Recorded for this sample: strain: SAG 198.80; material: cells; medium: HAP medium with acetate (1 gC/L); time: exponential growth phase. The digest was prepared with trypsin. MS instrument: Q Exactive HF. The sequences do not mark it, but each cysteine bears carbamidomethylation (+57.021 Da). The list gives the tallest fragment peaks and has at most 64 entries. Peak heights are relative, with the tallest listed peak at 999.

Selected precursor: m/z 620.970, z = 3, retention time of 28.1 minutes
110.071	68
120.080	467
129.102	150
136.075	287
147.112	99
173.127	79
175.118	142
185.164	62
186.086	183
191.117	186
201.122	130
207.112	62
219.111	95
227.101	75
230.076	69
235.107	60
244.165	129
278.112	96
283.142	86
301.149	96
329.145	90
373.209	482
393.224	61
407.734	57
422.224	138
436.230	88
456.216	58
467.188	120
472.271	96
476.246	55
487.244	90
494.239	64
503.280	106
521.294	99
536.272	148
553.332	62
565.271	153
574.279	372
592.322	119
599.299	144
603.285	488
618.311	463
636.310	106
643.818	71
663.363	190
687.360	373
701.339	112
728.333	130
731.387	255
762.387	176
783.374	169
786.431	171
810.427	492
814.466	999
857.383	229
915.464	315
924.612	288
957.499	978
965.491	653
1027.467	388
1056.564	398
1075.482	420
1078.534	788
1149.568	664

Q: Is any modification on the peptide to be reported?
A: No, nothing to report.

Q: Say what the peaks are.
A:
147.11 y1 +K
373.21 y3 +PE
487.24 y4 +N
574.28 y5 +S
687.36 y6 +L
786.43 y7 +V
915.46 y8 +E
1078.53 y9 +Y
1149.57 y10 +A
643.82 y11^2 +H
219.11 b2 +FA
783.37 b7
1075.48 b9 +YE
129.10 y1-H2O
191.12 a2
436.23 internal-INHA
110.07 imm H
120.08 imm F
136.08 imm Y

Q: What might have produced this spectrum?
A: {"FAEINHAYEVLSNPEK": "99%"}

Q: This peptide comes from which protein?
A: J domain-containing protein (PPAR00522_LOCUS6852, A0A7S0US37, Polytomella parva), residues 68 to 83.

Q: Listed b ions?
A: b2, b7 and b9.

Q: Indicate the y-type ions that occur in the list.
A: y1, y3, y4, y5, y6, y7, y8, y9, y10 and y11.

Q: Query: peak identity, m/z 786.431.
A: At m/z 786.431 the ion is y7, which denotes the last 7 residues (VLSNPEK), charge 1+.